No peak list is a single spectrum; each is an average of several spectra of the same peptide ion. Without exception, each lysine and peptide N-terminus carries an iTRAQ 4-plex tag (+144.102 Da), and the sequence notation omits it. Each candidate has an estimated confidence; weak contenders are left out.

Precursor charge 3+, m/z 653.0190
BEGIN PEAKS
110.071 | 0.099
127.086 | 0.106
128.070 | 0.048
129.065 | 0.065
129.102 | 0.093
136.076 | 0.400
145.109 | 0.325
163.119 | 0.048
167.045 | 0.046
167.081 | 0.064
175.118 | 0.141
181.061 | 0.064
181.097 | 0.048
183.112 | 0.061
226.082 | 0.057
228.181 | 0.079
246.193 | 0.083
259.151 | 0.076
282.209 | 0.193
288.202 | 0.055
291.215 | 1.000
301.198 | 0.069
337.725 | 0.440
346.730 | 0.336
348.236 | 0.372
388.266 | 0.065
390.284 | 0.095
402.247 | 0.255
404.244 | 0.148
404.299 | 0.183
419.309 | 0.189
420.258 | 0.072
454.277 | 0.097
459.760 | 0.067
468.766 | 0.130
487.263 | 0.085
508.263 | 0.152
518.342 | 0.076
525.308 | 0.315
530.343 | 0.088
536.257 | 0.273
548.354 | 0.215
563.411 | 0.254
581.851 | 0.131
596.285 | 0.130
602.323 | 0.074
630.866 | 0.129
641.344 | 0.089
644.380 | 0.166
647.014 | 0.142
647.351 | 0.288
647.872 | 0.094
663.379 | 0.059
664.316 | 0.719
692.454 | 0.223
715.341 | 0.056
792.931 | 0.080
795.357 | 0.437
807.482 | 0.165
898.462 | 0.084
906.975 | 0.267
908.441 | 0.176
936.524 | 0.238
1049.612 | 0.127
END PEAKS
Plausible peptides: {"NNYQMIIEDEKK": "99%"}
PTMs: only the fixed ones
Share of listed intensity explained: 65%
Fragment ions:
136.076 → Imm-Y
145.109 → intact tag
259.151 → b1
282.209 → y2²⁺
291.215 → y1
337.725 → y3-H2O²⁺
346.730 → y3²⁺
402.247 → internal EK
404.244 → y4²⁺
459.760 → y5-H2O²⁺
468.766 → y5²⁺
487.263 → internal MIIE
508.263 → a3
525.308 → y6²⁺
536.257 → b3
563.411 → y2
581.851 → y7²⁺
647.014 → p-H2O³⁺
647.351 → p-H2O³⁺+i
664.316 → b4
692.454 → y3
792.931 → y10²⁺
795.357 → b5
807.482 → y4
908.441 → b6
936.524 → y5
1049.612 → y6

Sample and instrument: Sample origin: Plasmodium falciparum. Fragmented using HCD.